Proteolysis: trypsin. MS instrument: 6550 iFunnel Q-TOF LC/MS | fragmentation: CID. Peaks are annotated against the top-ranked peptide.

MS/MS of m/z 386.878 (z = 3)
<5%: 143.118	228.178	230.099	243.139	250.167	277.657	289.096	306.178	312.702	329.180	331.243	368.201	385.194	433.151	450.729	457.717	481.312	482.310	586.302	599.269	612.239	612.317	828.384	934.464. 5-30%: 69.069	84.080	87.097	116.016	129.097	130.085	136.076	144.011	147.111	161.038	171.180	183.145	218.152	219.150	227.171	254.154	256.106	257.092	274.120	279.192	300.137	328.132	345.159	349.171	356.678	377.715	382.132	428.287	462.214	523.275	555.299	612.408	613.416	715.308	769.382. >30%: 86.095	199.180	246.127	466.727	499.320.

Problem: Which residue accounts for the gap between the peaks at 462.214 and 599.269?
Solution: It works out to 137.055, which fits histidine (H) (residue mass 137.059).

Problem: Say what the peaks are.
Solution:
y1+ +K 147.111
y2+ +A 218.152
y4+ +DE 462.214
y5+ +H 599.269
y5++ 300.137
y6++ +I 356.678
y7+ +G 769.382
y7++ 385.194
y8++ +Y 466.727
y9++ +I 523.275
b2+ +II 227.171
y1-NH3+ 130.085
y3-H2O+ 329.180
y8-H2O++ 457.717
a2+ 199.180
internal HDE 382.132
K-NH3 immonium 84.080
L/I immonium 86.095
Y immonium 136.076
L/I immonium iso1 87.097

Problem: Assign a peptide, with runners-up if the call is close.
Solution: IIYGIHDEAK
Confidence: 99%

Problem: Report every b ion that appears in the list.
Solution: b2.

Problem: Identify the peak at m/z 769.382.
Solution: The peak at m/z 769.382 belongs to y7+, i.e. the last 7 residues (GIHDEAK), charge 1+.

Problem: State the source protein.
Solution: Proteasome subunit alpha type (L484_013680, W9QQK4, Morus notabilis), residues 196 to 205.

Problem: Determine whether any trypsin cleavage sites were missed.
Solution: The peptide contains none.